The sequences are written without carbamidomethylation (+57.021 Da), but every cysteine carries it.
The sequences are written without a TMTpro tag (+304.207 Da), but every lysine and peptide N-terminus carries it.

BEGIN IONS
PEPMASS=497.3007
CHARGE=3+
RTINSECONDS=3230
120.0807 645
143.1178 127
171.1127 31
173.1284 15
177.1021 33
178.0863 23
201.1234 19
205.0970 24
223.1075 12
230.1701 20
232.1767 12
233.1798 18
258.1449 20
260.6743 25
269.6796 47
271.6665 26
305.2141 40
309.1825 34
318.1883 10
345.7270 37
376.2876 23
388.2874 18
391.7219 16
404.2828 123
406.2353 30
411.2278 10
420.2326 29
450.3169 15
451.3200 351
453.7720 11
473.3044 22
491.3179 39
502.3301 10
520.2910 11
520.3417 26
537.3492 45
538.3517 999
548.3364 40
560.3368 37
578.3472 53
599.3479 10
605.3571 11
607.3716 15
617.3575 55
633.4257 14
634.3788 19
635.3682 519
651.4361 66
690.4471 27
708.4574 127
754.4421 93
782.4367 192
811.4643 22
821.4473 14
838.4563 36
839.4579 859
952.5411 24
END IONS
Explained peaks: 120.0807 Imm-F; 143.1178 internal GL-CO; 171.1127 internal GL; 173.1284 internal LS-CO; 177.1021 internal GF-CO; 201.1234 internal LS; 205.0970 internal GF; 258.1449 internal GLS; 260.6743 y2-H2O++; 269.6796 y2++; 305.2141 cleaved tag; 345.7270 y4-H2O++; 376.2876 a1; 404.2828 b1; 451.3200 y1; 473.3044 b2-H2O; 491.3179 b2; 520.3417 y2-H2O; 538.3517 y2; 560.3368 b3-H2O; 578.3472 b3; 607.3716 a4; 617.3575 b4-H2O; 633.4257 y3-H2O; 635.3682 b4; 651.4361 y3; 690.4471 y4-H2O; 708.4574 y4; 754.4421 a5; 782.4367 b5; 811.4643 a6; 821.4473 b6-H2O; 839.4579 b6; 952.5411 b7
Interpretation: VSSGFGLSK, firm, 99%
Formula: C55[13C]14H114N12[15N]4O19
Mass error: +0.4 ppm
Share of listed intensity explained: 91%
Bond coverage: 8 of 8
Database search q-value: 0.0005
Protein: WD repeat and FYVE domain-containing protein 3 (Wdfy3, Q6VNB8)
Organism: Mus musculus
Neutral mass: 1488.880 Da

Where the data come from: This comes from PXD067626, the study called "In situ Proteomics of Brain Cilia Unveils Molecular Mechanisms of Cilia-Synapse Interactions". This sample is of Mus musculus origin. The sample: extract: streptavidin-enriched biotinylated proteins; fraction: fraction 10. Enzyme used for proteolysis: trypsin. Fragmentation | HCD.